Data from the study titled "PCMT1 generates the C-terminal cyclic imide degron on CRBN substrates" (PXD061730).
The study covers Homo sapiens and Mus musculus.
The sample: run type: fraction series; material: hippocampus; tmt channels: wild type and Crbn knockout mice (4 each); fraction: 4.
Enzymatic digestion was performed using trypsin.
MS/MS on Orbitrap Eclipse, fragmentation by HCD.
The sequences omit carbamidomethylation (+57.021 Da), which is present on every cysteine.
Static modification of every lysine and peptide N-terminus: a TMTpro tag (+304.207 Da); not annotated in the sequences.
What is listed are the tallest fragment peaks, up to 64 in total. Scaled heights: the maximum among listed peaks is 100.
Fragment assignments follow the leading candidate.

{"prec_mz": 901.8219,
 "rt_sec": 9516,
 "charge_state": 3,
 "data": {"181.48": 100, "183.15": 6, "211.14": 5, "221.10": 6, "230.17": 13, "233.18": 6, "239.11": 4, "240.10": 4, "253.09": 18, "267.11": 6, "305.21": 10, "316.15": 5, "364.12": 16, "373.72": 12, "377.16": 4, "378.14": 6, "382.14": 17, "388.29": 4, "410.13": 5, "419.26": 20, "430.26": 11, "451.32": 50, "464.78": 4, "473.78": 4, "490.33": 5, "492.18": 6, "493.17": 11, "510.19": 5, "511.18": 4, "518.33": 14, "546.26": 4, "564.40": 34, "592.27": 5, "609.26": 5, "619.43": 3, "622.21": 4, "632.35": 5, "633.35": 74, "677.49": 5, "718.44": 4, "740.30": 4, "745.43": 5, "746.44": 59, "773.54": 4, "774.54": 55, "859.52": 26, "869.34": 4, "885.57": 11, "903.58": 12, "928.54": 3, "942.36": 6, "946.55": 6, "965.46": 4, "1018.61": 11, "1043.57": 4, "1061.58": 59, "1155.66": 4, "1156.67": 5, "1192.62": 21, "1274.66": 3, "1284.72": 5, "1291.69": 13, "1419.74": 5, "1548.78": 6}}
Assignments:
- y1, 451.32
- y2, 564.40
- y3, 677.49
- y4, 774.54
- y5, 903.58
- y6, 1018.61
- y7, 1155.66
- y8, 1284.72
- b1, 419.26
- b2, 518.33
- b3, 633.35
- b4, 746.44
- b5, 859.52
- b6, 946.55
- b7, 1061.58
- b8, 1192.62
- b9, 1291.69
- b10, 1419.74
- b11, 1548.78
- b14++, 965.46
- y5-H2O, 885.57
- b6-H2O, 928.54
- b7-H2O, 1043.57
- b9-NH3, 1274.66
- a2, 490.33
- a4, 718.44
- PI-CO internal, 183.15
- PI internal, 211.14
- EH-CO internal, 239.11
- HD internal, 253.09
- EH internal, 267.11
- LSD internal, 316.15
- EHD-H2O internal, 364.12
- EHD internal, 382.14
- QEHD internal, 510.19
- EHDE internal, 511.18
- whole tag, 305.21
- y7 isotope, 1156.67
Proposed sequence: NVDLLSDMVQEHDEPILK
Assignment confidence: 0.99
Formula: C106[13C]14H197N25[15N]4O38S
Theoretical neutral mass: 2702.4446 Da
Matched intensity: 72%
Bond coverage: 17 of 17
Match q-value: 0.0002